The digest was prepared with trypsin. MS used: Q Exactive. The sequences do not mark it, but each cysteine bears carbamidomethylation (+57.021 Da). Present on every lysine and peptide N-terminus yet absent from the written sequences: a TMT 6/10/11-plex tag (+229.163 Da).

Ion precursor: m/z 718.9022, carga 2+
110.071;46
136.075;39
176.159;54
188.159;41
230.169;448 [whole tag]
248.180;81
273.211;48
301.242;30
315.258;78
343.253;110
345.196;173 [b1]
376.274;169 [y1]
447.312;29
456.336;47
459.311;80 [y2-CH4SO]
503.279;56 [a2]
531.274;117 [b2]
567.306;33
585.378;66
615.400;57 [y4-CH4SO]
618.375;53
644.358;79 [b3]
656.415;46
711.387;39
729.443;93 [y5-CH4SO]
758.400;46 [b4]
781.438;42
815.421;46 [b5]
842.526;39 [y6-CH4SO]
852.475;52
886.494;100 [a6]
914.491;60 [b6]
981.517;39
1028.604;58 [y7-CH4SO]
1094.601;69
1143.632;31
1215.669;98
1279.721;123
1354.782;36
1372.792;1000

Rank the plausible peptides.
{"DWINGVM(ox)K": 0.99}

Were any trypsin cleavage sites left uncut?
No.

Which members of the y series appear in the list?
y1.